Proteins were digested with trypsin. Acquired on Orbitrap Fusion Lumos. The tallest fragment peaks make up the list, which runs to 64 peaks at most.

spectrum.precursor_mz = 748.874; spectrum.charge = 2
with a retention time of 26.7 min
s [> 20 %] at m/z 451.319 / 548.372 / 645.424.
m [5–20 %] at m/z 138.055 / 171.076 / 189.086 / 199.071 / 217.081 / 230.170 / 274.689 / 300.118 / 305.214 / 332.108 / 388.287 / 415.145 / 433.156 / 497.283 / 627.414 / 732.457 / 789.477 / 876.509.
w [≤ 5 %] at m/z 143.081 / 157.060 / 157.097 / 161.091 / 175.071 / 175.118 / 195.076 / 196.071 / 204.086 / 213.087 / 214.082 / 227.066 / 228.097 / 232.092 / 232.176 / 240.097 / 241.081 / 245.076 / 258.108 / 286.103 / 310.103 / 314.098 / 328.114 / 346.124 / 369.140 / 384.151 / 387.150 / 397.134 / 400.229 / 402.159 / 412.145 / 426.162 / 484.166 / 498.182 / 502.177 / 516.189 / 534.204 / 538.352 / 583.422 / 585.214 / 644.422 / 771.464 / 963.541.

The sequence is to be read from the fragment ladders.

Neutral precursor mass: 1495.733 Da, from m/z 748.874 at charge 2+.

In the y series, reading runs from the C-terminus and begins at water plus a proton (19.018):
y1 451.319: +432.301 = K(+304.21)
y2 548.372: +97.053 = P
y3 645.424: +97.052 = P
y4 732.457: +87.033 = S
y5 789.477: +57.020 = G
y6 876.509: +87.032 = S
y7 963.541: +87.032 = S
Last y -> MH+ (whole peptide): 533.20 = an open gap

In the b series, reading runs from the N-terminus and begins at a proton (1.007):
b2 189.086: +188.079 = a gap consistent with G + M, or S + T
b4 433.156: +244.070 = a gap consistent with D + E, or M(+15.99) + P
b5 534.204: +101.048 = T

The steps fix <188.079><244.070>TSSGSPPK(tmtpro), where a mass stands for residues that they leave open.

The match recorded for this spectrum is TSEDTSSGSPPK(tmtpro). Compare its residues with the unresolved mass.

188.079: TS, 188.080 by calculation
244.070: ED, 244.070 by calculation
The whole peptide comes to 1495.733 Da, against 1495.733 measured.

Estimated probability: 99%
What each peak is:
- y1 +K(tmtpro), 451.319
- y2 +P, 548.372
- y3 +P, 645.424
- y4 +S, 732.457
- y5 +G, 789.477
- y6 +S, 876.509
- y7 +S, 963.541
- b2 +TS, 189.086
- b4 +ED, 433.156
- b5 +T, 534.204
- y3-H2O, 627.414
- y5-H2O, 771.464
- b2-H2O, 171.076
- b3-H2O, 300.118
- b4-H2O, 415.145
- b5-H2O, 516.189
- a2, 161.091
- SS-H2O internal, 157.060
- SS internal, 175.071
- SE-H2O internal, 199.071
- SSG-H2O internal, 214.082
- SE internal, 217.081
- ED-H2O internal, 227.066
- SSG internal, 232.092
- ED internal, 245.076
- SED-H2O internal, 314.098
- EDT-H2O internal, 328.114
- SED internal, 332.108
- EDT internal, 346.124
- cleaved tag, 305.214